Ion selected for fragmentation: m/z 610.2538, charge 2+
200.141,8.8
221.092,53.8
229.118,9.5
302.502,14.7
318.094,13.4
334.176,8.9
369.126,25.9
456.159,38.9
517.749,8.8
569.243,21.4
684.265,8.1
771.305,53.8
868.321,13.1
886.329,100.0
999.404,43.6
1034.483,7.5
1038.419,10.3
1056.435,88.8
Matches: {"YGLDSDLSC[+119.0041]K": "probable"}
Chemical formula: C49H78N12O20S2 | Theoretical neutral mass: 1218.4897 Da | Intensity explained: 93% | From protein: Pigment epithelium-derived factor (SERPINF1, P36955) | Order not shown by the fragments: C9-K10
Marked peaks:
b2	221.092
internal-LD	229.118
internal-DSD	318.094
b3	334.176
y2	369.126
y3	456.159
y4	569.243
y5	684.265
y6	771.305
y7-H2O	868.321
y7	886.329
y8	999.404
y9-H2O	1038.419
y9	1056.435

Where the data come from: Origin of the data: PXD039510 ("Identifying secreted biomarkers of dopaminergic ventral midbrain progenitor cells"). Taxon: Homo sapiens. Recorded for this sample: method: label-free LC-MS/MS, Q Exactive HF-X. The digestion used trypsin. Fragmentation was done with HCD.